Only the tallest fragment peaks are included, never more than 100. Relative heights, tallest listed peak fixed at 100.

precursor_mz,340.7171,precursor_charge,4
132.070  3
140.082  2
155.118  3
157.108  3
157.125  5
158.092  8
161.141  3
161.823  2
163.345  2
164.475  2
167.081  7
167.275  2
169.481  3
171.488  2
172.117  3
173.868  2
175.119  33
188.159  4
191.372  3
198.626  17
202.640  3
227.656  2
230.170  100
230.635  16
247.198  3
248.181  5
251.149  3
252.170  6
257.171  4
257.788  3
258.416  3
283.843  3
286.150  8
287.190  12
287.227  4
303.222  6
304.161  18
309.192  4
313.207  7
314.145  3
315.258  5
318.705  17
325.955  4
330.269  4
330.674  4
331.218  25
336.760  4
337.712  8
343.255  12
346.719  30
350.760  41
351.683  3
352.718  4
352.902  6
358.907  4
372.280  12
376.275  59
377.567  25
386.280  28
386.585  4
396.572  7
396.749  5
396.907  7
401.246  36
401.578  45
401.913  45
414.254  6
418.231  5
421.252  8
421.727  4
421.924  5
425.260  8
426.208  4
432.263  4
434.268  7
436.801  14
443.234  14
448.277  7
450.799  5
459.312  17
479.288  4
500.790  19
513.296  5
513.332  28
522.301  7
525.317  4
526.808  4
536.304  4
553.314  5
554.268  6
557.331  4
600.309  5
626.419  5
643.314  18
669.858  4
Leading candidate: [TMT6plex]-LK[TMT6plex]AERER
Estimated confidence: 0.98
Monoisotopic mass: 1358.8400 Da; Share of listed intensity explained: 34%; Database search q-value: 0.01; Residues whose order the peaks leave open: none
Fragment assignments:
- y1, 175.119
- y2, 304.161
- y3++, 230.635
- y5++, 330.674
- b1, 343.255
- b2++, 350.760
- b3++, 386.280
- b4++, 450.799
- b5+++, 352.902
- y1-H2O, 157.108
- y1-NH3, 158.092
- y2-H2O, 286.150
- y3-NH3, 443.234
- y5-NH3, 643.314
- y6-NH3++, 500.790
- a1, 315.258
- cleaved tag, 230.170

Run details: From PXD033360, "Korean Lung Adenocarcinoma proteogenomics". The sample analysed here came from Homo sapiens. Experimental condition: material: lung tissue; clinical group: never-smoker lung adenocarcinoma without EGFR or ALK alteration; extract: tryptic peptides, high-pH reversed-phase fraction, global proteome; fraction: 10. Digestion: trypsin. Instrument: Q Exactive; fragmentation: HCD.